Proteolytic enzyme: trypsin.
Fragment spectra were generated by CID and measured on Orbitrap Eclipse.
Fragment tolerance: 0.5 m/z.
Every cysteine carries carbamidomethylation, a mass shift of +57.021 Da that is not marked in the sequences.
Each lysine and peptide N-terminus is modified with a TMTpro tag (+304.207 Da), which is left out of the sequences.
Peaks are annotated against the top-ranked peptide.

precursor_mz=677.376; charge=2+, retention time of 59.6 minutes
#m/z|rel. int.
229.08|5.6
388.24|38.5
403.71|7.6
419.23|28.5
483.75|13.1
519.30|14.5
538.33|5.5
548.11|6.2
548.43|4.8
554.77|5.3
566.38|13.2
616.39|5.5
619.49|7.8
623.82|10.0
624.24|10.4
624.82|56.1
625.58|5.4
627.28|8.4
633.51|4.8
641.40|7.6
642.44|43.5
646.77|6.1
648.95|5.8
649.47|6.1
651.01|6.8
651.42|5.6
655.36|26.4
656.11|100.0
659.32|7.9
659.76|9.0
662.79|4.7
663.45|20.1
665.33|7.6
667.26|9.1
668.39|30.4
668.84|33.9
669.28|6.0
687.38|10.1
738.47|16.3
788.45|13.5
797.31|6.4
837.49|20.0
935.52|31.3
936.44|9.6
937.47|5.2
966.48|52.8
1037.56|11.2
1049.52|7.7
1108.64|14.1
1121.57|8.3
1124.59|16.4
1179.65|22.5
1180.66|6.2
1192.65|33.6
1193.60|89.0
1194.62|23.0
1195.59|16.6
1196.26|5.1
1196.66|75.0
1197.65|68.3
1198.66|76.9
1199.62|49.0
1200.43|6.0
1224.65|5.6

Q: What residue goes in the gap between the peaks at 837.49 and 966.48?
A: Gap: 128.99 | Match: glutamate (E) | Residue mass: 129.04

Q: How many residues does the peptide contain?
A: The peptide has 10 residues.

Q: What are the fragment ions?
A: 388.24 y4 | 616.39 y6 +VE | 687.38 y7 +A | 788.45 y8 +T | 935.52 y9 +F | 419.23 b1 +N | 566.38 b2 +F | 667.26 b3 +T | 738.47 b4 +A | 837.49 b5 +V | 966.48 b6 +E | 1037.56 b7 +A | 1108.64 b8 +A | 1179.65 b9 +A | 229.08 y2-17 | 548.43 b2-18 | 649.47 b3-18 | 538.33 a2 | 668.84 prec-18^2 | 936.44 y9 isotope | 1180.66 b9 isotope

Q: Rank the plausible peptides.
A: NFTAVEAAAR
Conf.: very strong
Other candidates: -

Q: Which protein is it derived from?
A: D-lactate dehydrogenase (cytochrome) (KY5_0520, A0A291Q206), residues 670 to 679.

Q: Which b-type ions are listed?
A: b1, b2, b3, b4, b5, b6, b7, b8 and b9.

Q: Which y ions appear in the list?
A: y4, y6, y7, y8 and y9.

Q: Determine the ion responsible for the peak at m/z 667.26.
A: Ion: b3. m/z: 667.26. Corresponds to the first 3 residues (NFT), charge 1+.